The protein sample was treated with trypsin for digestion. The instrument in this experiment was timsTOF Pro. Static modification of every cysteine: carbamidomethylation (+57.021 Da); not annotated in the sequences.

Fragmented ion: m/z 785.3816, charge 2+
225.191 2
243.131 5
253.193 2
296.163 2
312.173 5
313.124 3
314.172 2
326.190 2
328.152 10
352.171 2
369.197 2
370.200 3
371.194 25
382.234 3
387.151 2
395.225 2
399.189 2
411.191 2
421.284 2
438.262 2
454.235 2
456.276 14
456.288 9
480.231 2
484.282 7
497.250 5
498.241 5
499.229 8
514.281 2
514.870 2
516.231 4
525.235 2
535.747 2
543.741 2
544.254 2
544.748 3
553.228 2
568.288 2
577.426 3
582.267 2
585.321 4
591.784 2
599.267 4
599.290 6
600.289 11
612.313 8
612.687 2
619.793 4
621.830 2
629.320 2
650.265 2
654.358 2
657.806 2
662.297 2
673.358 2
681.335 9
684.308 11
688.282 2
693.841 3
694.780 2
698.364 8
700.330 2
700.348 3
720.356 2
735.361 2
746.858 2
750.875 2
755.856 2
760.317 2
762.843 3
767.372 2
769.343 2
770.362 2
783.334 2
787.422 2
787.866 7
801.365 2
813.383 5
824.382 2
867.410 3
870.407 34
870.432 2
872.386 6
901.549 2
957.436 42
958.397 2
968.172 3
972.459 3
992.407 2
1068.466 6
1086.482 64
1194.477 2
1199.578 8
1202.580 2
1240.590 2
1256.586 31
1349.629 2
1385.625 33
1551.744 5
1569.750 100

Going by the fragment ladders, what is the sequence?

From precursor m/z 785.3816 and charge 2+, the neutral mass comes to 1568.749 Da.

The y series is read from the C-terminus and starts from water plus a proton (19.018):
y2 312.173: +293.155 = possibly H + R
y3 369.197: +57.024 = G
y4 498.241: +129.044 = E
y5 599.290: +101.049 = T
y6 698.364: +99.074 = V
y7 813.383: +115.019 = D
y8 870.407: +57.024 = G
y9 957.436: +87.029 = S
y10 1086.482: +129.046 = E
y11 1199.578: +113.096 = L/I
y12 1256.586: +57.008 = G
y13 1385.625: +129.039 = E
Going from the last y ion to the whole peptide (MH+): 184.13 = possibly A + L/I

Beginning at a proton (1.007), read the b ions from the N-terminus:
b? 314.172: +313.165 = residues left unassigned
b? 371.194: +57.022 = G
b? 484.282: +113.088 = L/I
b? 700.348: +216.066 = possibly D + T, or E + S
b? 872.386: +172.038 = possibly D + G

These steps get as far as <gap 184.13>EGLESGDVTEG<gap 293.155>, leaving the gaps open. Each L may be isoleucine.

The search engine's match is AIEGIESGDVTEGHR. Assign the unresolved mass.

- AI: calculated 184.121, observed 184.13
- HR: calculated 293.160, observed 293.155
Calculated mass 1568.743 Da; observed 1568.749 Da.

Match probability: 0.99
Identified fragments: 312.173 y_2 | 369.197 y_3 | 498.241 y_4 | 599.290 y_5 | 698.364 y_6 | 813.383 y_7 | 870.407 y_8 | 957.436 y_9 | 1086.482 y_10 | 543.741 y_10++ | 1199.578 y_11 | 600.289 y_11++ | 1256.586 y_12 | 1385.625 y_13 | 314.172 b_3 | 371.194 b_4 | 484.282 b_5 | 700.348 b_7 | 872.386 b_9 | 352.171 y_3-NH3 | 480.231 y_4-H2O | 582.267 y_5-NH3 | 681.335 y_6-NH3 | 1068.466 y_10-H2O | 591.784 y_11-NH3++ | 619.793 y_12-H2O++ | 684.308 y_13-H2O++ | 296.163 b_3-H2O | 1240.590 b_13-H2O | 1569.750 precursor | 243.131 int IE